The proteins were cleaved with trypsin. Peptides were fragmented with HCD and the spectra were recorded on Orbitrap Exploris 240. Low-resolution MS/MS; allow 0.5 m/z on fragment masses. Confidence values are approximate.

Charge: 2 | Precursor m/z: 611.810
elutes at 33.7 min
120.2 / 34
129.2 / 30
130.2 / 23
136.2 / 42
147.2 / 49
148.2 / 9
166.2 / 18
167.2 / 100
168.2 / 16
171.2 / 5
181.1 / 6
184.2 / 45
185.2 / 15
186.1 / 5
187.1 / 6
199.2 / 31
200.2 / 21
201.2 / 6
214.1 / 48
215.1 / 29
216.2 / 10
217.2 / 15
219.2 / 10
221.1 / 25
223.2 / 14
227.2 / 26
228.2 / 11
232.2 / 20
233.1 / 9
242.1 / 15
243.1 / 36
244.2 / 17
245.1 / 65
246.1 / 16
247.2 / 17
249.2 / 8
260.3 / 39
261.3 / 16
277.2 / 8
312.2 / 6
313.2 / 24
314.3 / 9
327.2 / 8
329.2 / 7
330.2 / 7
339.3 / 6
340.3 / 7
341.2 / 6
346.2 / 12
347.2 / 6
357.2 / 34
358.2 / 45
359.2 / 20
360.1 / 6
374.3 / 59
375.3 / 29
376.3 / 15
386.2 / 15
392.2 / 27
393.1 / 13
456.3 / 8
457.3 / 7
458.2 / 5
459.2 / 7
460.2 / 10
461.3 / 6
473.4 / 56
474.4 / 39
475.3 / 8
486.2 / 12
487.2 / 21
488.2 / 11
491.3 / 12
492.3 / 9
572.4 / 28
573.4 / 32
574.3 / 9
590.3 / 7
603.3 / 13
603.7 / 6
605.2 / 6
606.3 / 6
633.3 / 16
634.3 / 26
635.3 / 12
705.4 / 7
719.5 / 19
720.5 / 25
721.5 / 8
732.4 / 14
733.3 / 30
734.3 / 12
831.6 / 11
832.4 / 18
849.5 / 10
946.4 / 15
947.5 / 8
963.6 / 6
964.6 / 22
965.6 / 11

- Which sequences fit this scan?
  {"QMDEFVVNLK": "almost certain"}

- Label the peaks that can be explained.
  147.2 is y1, 260.3 is y2, 374.3 is y3, 473.4 is y4, 572.4 is y5, 719.5 is y6, 849.5 is b7, 242.1 is b2-18, 243.1 is b2-17, 358.2 is b3-17, 486.2 is b4-18, 487.2 is b4-17, 633.3 is b5-18, 732.4 is b6-18, 733.3 is b6-17, 832.4 is b7-17, 946.4 is b8-17, 232.2 is a2, 357.2 is b3-18 or y3-17, 120.2 is imm. F, 734.3 is b6-17+i, 947.5 is b8-17+i